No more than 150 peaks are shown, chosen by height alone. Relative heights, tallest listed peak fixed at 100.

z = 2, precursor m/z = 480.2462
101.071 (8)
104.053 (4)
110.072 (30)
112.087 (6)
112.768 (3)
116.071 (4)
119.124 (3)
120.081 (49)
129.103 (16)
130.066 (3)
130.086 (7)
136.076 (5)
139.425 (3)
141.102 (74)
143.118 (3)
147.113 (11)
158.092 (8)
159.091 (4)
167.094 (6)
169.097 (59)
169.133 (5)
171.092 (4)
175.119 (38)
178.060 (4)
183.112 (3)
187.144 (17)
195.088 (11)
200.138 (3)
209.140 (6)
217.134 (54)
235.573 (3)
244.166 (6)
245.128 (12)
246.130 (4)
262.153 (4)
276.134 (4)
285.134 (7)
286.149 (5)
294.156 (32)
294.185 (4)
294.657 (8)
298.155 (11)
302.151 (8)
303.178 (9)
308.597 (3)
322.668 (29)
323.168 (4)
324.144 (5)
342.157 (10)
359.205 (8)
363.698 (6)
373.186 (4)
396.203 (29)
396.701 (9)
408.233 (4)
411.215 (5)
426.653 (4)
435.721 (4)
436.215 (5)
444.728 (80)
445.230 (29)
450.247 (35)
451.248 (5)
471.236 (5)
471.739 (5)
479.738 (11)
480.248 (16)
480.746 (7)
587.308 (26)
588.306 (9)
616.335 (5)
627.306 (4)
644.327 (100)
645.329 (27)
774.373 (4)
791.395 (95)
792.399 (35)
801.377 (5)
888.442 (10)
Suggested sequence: APFGHFQR
Match confidence: 99%
Molecular formula: C45H62N14O10
Calculated monoisotopic mass: 958.4773 Da
Explained intensity: 83%
Bonds covered: 7 of 7
Precursor neutral mass: 958.478 Da
Order taken from the database: none
Peak identities: [(101.071, "immonium Q"), (110.072, "immonium H"), (112.087, "immonium R-NH3"), (120.081, "immonium F"), (141.102, "a2"), (158.092, "y1-NH3"), (167.094, "internal GH-CO"), (169.097, "b2"), (175.119, "y1"), (195.088, "internal GH"), (217.134, "internal PF-CO"), (245.128, "internal PF"), (246.130, "internal PF isotope"), (276.134, "internal FQ"), (285.134, "internal HF"), (286.149, "y2-NH3"), (294.156, "y4++"), (294.657, "y4++ isotope"), (298.155, "b3-H2O"), (302.151, "internal PFG"), (303.178, "y2"), (322.668, "y5++"), (323.168, "y5++ isotope"), (342.157, "internal FGH"), (373.186, "b4"), (396.203, "y6++"), (396.701, "y6++ isotope"), (436.215, "y7-NH3++"), (444.728, "y7++"), (445.230, "y7++ isotope"), (450.247, "y3"), (451.248, "y3 isotope"), (480.248, "parent++"), (480.746, "parent++ isotope"), (587.308, "y4"), (627.306, "y5-NH3"), (644.327, "y5"), (645.329, "y5 isotope"), (774.373, "y6-NH3"), (791.395, "y6"), (792.399, "y6 isotope"), (888.442, "y7")]

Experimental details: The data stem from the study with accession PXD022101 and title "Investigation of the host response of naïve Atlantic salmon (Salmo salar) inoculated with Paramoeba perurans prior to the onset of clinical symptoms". The sample analysed here came from Salmo salar. The digestion used trypsin. Spectra from Q Exactive, fragmentation method HCD.